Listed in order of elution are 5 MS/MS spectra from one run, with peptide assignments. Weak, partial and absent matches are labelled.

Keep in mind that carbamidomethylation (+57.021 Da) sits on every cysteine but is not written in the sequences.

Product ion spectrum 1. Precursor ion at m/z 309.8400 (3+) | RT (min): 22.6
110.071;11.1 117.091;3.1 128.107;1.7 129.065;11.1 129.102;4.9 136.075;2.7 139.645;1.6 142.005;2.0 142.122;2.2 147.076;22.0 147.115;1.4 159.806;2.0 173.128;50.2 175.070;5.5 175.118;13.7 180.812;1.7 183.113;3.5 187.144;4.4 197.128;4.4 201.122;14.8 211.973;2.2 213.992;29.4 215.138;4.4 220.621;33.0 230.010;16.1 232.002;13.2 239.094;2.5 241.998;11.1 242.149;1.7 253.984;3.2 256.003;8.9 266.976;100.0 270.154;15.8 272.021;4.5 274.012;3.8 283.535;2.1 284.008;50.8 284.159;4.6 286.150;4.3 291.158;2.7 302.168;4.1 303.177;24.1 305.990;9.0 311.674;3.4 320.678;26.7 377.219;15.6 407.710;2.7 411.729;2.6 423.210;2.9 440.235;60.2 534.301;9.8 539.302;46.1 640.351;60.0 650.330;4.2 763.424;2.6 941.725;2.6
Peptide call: SSLTVHQR (good, 90%)
Modified residues: none; Neutral mass: 926.498 Da
Fragment matches:
110.071 → immonium H
147.076 → a2
173.128 → int(SL-CO)
175.070 → b2
175.118 → y1
183.113 → int(SL-H2O)
187.144 → int(LT-CO)
197.128 → int(LT-H2O)
201.122 → int(SL)
215.138 → int(LT)
220.621 → y3++
270.154 → y4++
284.159 → int(SLT-H2O)
286.150 → y2-NH3
302.168 → int(SLT)
303.177 → y2
311.674 → y5-H2O++
320.678 → y5++
377.219 → y6++
411.729 → y7-H2O++
423.210 → y3-NH3
440.235 → y3
539.302 → y4
640.351 → y5

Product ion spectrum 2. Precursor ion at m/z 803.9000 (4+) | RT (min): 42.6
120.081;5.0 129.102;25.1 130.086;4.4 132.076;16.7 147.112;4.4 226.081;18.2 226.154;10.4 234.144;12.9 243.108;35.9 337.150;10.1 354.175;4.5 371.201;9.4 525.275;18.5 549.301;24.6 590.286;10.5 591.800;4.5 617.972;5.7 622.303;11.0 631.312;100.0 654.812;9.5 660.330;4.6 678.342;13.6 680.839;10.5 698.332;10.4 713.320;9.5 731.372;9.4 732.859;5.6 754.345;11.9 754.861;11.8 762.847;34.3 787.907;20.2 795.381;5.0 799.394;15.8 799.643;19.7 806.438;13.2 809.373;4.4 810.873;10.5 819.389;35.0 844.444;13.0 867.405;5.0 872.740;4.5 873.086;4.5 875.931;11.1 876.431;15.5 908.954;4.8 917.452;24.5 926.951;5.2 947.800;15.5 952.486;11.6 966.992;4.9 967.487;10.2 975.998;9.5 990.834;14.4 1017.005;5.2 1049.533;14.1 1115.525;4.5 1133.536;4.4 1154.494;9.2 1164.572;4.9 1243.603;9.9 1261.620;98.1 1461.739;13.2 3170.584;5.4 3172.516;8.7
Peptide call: NQKPKPENQDESELLTVPDGWKEPAFSK picked at isotope +1 (good, 90%)
Modified residues: none; Neutral mass: 3211.571 Da (M+1 peak)
Fragment matches:
120.081 → immonium F
129.102 → y1-H2O
130.086 → y1-NH3
147.112 → y1
226.081 → b2-NH3
226.154 → int(KP)
234.144 → y2
243.108 → b2
354.175 → b3-NH3
371.201 → b3
525.275 → y9++
549.301 → y5
590.286 → b10++
617.972 → b16+++
622.303 → y11-H2O++
631.312 → y11++
654.812 → b11++
660.330 → y6-H2O
678.342 → y6
680.839 → y12++
698.332 → b12++
713.320 → int(PDGWKE)
731.372 → y13++
754.345 → b13-NH3++
762.847 → b13++
787.907 → y14++
799.394 → prec-NH3++++
799.643 → prec-NH3++++ 13C
806.438 → y7
810.873 → b14-NH3++
819.389 → b14++
844.444 → y15++
867.405 → b15-NH3++
872.740 → y23+++
875.931 → b15++
876.431 → b15++ 13C
917.452 → b16-H2O++
947.800 → y25+++
952.486 → y17++
966.992 → b17-H2O++
967.487 → b17-NH3++
975.998 → b17++
1017.005 → y18++
1049.533 → y9
1164.572 → y10
1243.603 → y11-H2O
1261.620 → y11
1461.739 → y13

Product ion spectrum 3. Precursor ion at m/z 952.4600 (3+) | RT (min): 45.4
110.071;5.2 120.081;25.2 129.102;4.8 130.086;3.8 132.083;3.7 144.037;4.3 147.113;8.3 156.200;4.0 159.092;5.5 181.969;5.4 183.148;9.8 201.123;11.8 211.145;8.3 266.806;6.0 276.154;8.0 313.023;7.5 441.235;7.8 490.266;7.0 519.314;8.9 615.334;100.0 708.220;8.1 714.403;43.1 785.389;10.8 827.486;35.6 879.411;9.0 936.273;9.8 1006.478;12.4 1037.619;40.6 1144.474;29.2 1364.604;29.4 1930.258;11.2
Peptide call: LTEVQDDKEEEEEENPLLVPLEEK picked at isotope +1 (good, 85%) or none of these (speculative, 15%)
Modified residues: none; Neutral mass: 2854.358 Da (M+1 peak)
Fragment matches:
129.102 → y1-H2O
130.086 → y1-NH3
147.113 → y1
183.148 → int(PL-CO)
211.145 → int(PL)
276.154 → y2
519.314 → y9++
615.334 → y5
714.403 → y6
827.486 → y7
1037.619 → y9

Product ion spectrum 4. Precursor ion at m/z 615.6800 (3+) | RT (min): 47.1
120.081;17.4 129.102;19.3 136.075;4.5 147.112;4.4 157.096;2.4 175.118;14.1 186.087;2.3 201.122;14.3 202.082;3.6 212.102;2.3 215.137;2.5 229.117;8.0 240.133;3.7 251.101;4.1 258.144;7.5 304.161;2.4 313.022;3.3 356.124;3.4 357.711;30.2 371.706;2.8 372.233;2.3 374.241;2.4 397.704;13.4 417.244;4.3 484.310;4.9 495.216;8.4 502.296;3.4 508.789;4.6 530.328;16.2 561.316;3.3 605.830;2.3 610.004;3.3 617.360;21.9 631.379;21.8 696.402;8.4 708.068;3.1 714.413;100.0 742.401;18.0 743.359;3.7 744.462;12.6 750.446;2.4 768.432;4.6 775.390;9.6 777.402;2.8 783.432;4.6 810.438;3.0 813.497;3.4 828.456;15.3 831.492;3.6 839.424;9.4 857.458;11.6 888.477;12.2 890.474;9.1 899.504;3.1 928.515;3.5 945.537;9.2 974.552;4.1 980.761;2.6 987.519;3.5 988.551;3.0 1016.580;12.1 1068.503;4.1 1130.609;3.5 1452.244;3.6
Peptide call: KELLFLSNANPSLLER picked at isotope +1 (good, 90%)
Modified residues: none; Neutral mass: 1844.018 Da (M+1 peak)
Fragment matches:
120.081 → immonium F
175.118 → y1
186.087 → int(NA)
201.122 → int(LS)
202.082 → int(SN)
212.102 → int(NP)
240.133 → b2-H2O
258.144 → b2
304.161 → y2
357.711 → y6++
374.241 → int(LLF)
417.244 → y3
484.310 → b4
508.789 → b9++
530.328 → y4
605.830 → b11-NH3++
617.360 → y5
631.379 → b5
696.402 → y6-H2O
714.413 → y6
744.462 → b6
810.438 → y7-H2O
828.456 → y7
831.492 → b7
928.515 → b8-NH3
945.537 → b8
1016.580 → b9
1130.609 → b10

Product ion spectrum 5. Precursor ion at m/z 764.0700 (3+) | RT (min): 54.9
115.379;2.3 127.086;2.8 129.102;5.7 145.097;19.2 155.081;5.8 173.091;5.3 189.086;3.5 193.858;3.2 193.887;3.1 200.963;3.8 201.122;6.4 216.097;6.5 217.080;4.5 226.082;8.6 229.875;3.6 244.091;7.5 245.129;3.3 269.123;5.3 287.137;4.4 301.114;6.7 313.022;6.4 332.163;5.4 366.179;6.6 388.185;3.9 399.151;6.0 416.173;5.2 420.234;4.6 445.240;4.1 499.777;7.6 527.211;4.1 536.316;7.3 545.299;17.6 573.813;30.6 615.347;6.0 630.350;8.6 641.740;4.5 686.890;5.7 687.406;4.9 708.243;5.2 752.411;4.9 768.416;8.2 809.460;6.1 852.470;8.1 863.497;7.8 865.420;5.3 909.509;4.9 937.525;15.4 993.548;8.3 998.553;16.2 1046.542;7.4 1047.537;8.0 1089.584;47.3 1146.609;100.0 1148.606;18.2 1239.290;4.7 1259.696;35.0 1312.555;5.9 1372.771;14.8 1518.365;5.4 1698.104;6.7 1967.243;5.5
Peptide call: ATNEGLSLMLIGPEDVINFKK picked at isotope +1 (fair, 80%) or ATN[Deamidated]EGLSLMLIGPEDVINFKK (speculative, 10%)
Neutral mass: 2289.188 Da (M+1 peak)
Fragment matches (top candidate):
129.102 → y1-H2O
145.097 → a2
155.081 → b2-H2O
173.091 → b2
201.122 → int(LS)
216.097 → int(TN)
226.082 → int(NE-H2O)
244.091 → int(NE)
245.129 → int(LM)
269.123 → b3-H2O
287.137 → b3
301.114 → int(NEG)
332.163 → int(SLM)
399.151 → b4-NH3
416.173 → b4
536.316 → y4
545.299 → y9++
573.813 → y10++
630.350 → y11++
686.890 → y12++
752.411 → y13++
852.470 → y15++
863.497 → y7
937.525 → y17++
1089.584 → y9
1146.609 → y10
1259.696 → y11
1372.771 → y12

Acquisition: Taxonomy: Homo sapiens. Digestion of the proteins employed trypsin. Spectra were acquired by HCD fragmentation.